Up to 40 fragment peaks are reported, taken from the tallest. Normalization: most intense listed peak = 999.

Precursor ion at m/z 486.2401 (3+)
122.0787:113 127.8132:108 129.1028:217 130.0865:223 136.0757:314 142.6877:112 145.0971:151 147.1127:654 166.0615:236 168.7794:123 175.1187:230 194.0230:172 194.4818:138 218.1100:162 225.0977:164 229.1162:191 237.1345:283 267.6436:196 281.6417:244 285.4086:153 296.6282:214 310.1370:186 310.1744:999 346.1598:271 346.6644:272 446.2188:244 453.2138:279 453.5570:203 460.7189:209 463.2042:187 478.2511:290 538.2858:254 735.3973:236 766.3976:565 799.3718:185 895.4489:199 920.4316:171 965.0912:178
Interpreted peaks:
- y1 +K, 147.1127
- y2 +Y, 310.1744
- y4 +VE, 538.2858
- y6 +VE, 766.3976
- y7 +E, 895.4489
- y11(3+), 453.2138
- b2 +VH, 237.1345
- b5(2+) +STH, 281.6417
- b6(2+) +E, 346.1598
- y1-18, 129.1028
- y1-17, 130.0865
- int. HS, 225.0977
- int. EV, 229.1162
- int. HSTH, 463.2042
- Imm-Y, 136.0757
Best match: VHSTHEVEVEYK, probability 99%
Mods: none | Chemical formula: C64H97N17O22 | Share of listed intensity explained: 54% | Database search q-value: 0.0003 | Observed mass: 1455.698 Da | Residues the ladder does not order: S3-H5, V7-E8, V9-E10

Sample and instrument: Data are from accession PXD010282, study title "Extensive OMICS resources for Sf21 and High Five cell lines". The study covers Spodoptera frugiperda and Trichoplusia ni. Sample details: strain: High Five; material: cells; extract: tryptic peptides, high pH reversed-phase prefractionated; method: MaxQuant Andromeda peak list, HCD FTMS. Protein cleavage by trypsin. The software merged each recognised isotope cluster into one peak at charge 1.